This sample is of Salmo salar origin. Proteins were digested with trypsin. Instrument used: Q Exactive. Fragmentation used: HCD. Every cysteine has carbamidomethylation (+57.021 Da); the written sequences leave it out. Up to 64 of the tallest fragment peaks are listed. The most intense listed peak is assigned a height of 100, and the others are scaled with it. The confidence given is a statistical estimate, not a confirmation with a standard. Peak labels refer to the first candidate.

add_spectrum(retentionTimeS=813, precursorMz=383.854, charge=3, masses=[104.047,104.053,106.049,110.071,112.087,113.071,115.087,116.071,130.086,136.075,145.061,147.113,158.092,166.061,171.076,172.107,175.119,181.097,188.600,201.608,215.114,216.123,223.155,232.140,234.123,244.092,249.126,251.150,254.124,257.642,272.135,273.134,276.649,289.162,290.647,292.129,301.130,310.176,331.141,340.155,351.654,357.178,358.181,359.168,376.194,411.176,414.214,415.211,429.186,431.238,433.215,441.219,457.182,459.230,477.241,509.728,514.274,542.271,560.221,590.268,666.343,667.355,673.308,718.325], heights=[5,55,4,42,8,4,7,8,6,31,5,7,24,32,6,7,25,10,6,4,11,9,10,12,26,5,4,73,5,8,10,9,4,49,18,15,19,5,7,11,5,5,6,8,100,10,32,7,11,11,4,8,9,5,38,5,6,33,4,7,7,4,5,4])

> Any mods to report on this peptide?
None to report.

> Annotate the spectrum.
175.119 [y1] | 232.140 [y2] | 289.162 [y3] | 376.194 [y4] | 188.600 [y4^2+] | 477.241 [y5] | 251.150 [b2] | 414.214 [b3] | 542.271 [b4] | 673.308 [b5] | 158.092 [y1-17] | 215.114 [y2-17] | 272.135 [y3-17] | 358.181 [y4-18] | 359.168 [y4-17] | 459.230 [y5-18] | 590.268 [y6-18] | 718.325 [y7-18] | 509.728 [y9-18^2+] | 223.155 [a2] | 514.274 [a4] | 145.061 [int. SG] | 273.134 [int. HY-28] | 292.129 [int. YQ] | 301.130 [int. HY] | 429.186 [int. HYQ] | 104.053 [imm(M)] | 110.071 [imm(H)] | 112.087 [imm(R-17)] | 136.075 [imm(Y)]

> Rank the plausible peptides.
1. IHYQMTSGGR (0.99)

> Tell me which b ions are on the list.
b2, b3, b4 and b5.

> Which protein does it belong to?
Fibronectin (LOC106593628, A0ABM3D587), residues 1495 to 1504; number of other genes with the same peptide: 1.